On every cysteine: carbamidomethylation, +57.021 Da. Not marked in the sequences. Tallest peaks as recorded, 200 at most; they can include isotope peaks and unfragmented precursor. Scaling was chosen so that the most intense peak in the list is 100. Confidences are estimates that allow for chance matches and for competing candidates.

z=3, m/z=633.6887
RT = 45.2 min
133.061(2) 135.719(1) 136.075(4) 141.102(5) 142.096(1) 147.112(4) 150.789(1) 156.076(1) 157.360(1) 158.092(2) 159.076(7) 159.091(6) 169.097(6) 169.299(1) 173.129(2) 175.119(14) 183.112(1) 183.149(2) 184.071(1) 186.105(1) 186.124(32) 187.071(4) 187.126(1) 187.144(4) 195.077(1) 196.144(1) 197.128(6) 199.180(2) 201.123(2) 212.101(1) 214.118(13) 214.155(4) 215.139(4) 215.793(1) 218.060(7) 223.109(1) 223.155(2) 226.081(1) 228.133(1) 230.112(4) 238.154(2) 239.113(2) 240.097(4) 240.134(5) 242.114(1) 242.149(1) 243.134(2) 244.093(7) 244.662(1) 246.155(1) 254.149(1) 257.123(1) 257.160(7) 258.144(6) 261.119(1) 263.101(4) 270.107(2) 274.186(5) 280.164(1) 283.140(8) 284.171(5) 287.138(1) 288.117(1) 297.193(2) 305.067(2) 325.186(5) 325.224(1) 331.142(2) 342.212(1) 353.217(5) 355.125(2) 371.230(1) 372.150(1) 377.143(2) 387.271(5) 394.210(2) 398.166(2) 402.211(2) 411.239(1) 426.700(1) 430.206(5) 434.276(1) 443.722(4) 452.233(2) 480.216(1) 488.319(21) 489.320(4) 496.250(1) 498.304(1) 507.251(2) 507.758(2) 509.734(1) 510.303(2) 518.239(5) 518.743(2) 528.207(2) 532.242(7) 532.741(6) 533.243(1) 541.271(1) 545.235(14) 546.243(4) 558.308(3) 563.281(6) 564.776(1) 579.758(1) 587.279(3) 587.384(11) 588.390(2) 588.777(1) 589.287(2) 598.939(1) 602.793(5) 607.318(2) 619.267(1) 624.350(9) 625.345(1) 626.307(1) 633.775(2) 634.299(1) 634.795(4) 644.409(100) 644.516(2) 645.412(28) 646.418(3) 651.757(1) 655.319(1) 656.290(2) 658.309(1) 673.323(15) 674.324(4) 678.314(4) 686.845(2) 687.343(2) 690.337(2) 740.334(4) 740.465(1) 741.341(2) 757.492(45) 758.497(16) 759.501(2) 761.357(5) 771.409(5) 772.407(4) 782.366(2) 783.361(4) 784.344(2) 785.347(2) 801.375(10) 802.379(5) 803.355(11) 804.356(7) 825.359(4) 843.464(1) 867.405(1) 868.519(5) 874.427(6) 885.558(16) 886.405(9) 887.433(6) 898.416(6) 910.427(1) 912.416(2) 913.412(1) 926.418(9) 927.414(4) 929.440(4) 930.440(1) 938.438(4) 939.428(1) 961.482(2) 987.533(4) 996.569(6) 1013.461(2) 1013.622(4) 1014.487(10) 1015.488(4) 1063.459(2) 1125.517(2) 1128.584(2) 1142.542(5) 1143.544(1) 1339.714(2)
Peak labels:
  175.119 y1+ +R
  274.186 y2+ +V
  387.271 y3+ +I
  488.319 y4+ +T
  244.662 y4++
  587.384 y5+ +V
  644.409 y6+ +G
  757.492 y7+ +L
  885.558 y8+ +Q
  1013.622 y9+ +Q
  843.464 y15++
  214.118 b2+ +NV
  342.212 b3+ +K
  510.303 b5+ +PA
  624.350 b6+ +N
  771.409 b7+ +F
  443.722 b8++ +D
  1014.487 b9+ +Q
  1142.542 b10+ +Q
  158.092 y1-NH3+
  257.160 y2-NH3+
  740.465 y7-NH3+
  868.519 y8-NH3+
  434.276 y8-H2O++
  996.569 y9-NH3+
  498.304 y9-H2O++
  325.186 b3-NH3+
  607.318 b6-NH3+
  1125.517 b10-NH3+
  186.124 a2+
  141.102 internal PA-CO
  169.097 internal PA
  173.129 internal VT-CO
  183.112 internal VT-H2O
  187.144 internal TI-CO
  197.128 internal TI-H2O
  201.123 internal VT
  214.155 internal QL-CO
  215.139 internal TI
  240.134 internal GVT-H2O
  242.149 internal QL
  244.093 internal DQ
  257.123 internal QQ
  258.144 internal GVT
  263.101 internal FD
  283.140 internal PAN
  297.193 internal KPA
  325.224 internal VKP
  371.230 internal LGVT
  372.150 internal DQQ
  377.143 internal NFD
  430.206 internal PANF
  545.235 internal PANFD
  187.126 a2+ 13C
  489.320 y4+ 13C
  546.243 internal PANFD 13C
  588.390 y5+ 13C
  645.412 y6+ 13C
  646.418 y6+ 13C2
  758.497 y7+ 13C
  759.501 y7+ 13C2
  772.407 b7+ 13C
  1015.488 b9+ 13C
  1143.544 b10+ 13C
Peptide candidates:
1) NVKPANFDQQLGVTIVR: 99%
Modified residues: none
Mass error: +3.6 ppm
Intensity explained: 60%
Backbone bonds with an ion: 14 of 16
Protein: Heat shock protein 60 (SMACR_02337, A0A8S8ZTK5)
Species: Sordaria macrospora
Precursor neutral mass: 1898.044 Da
Order not shown by the fragments: N1-V2, P4-A5

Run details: Sample: Sordaria macrospora. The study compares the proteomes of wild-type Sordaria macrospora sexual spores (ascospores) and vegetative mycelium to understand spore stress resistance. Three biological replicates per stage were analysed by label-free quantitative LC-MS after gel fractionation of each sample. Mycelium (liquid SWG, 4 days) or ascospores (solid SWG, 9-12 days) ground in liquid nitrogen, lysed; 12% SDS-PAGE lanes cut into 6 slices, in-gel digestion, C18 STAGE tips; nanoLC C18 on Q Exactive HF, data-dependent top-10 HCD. Sample conditions: genotype: wild type; medium: SWG medium. Cleaved with trypsin. The instrument in this experiment was Q Exactive HF; ions were fragmented by HCD.